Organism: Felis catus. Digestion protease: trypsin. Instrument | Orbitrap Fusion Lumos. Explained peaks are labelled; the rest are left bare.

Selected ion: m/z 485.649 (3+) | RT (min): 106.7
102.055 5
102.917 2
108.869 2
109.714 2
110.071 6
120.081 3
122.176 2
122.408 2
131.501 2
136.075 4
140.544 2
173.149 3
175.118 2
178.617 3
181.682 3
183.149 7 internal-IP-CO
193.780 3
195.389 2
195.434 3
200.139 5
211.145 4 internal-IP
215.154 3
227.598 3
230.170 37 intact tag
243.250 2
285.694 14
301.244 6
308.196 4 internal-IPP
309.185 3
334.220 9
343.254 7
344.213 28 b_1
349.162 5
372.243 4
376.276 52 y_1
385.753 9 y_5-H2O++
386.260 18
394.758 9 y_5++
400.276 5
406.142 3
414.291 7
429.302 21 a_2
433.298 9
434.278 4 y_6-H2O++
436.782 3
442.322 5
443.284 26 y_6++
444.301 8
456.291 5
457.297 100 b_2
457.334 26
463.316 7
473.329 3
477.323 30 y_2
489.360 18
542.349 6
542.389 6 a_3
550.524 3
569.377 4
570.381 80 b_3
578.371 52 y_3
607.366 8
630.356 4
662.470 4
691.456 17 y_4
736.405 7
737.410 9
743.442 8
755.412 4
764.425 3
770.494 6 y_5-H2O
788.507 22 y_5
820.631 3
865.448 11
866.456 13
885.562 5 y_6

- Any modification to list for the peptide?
  Yes, the peptide is modified: a TMT 6/10/11-plex tag on the N-terminus and a TMT 6/10/11-plex tag on K9.

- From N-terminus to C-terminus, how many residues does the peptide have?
  Peptide length = 9 residues.

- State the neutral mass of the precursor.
  Evaluating 3 × (m/z − 1.00728) gives 1453.925 Da.

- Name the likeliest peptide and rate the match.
  [TMT6plex]-NIIPPLTTK[TMT6plex], probability 0.99

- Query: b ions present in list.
  b1, b2 and b3.

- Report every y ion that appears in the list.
  y1, y2, y3, y4, y5 and y6.

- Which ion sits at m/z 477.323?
  The peak at m/z 477.323 comes from y_2, that is, the last 2 residues (TK), charge 1+.

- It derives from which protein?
  ATP-dependent (S)-NAD(P)H-hydrate dehydratase (CARKD, A0ABI7WH67), residues 81 to 89.